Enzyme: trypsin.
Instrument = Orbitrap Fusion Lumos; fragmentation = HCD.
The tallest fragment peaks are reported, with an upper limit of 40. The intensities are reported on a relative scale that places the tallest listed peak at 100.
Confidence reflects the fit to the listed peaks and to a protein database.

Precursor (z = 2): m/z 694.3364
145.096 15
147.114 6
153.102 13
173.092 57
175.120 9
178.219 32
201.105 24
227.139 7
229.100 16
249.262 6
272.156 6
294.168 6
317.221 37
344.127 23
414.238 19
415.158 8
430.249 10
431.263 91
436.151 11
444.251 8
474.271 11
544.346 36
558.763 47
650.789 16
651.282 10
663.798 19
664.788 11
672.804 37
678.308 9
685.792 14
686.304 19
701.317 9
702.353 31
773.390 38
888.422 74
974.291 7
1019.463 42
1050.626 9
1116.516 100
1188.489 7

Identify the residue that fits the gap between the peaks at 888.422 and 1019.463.
Measured gap 131.041 versus residue mass 131.040: a match to methionine (M).

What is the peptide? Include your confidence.
TAVPMDAGSNPTAR
Match probability: 99%

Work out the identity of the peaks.
175.120 -> y(1), 444.251 -> y(4), 702.353 -> y(7), 773.390 -> y(8), 888.422 -> y(9), 1019.463 -> y(10), 1116.516 -> y(11), 558.763 -> y(11)^2, 173.092 -> b(2), 272.156 -> b(3), 686.304 -> b(7), 145.096 -> a(2), 201.105 -> int(PM-CO), 229.100 -> int(PM), 344.127 -> int(PMD)

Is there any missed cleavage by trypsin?
Missed sites: 0.

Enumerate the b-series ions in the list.
b2, b3 and b7.

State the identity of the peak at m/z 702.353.
The ion y(7) accounts for m/z 702.353: the last 7 residues (GSNPTAR), charge 1+.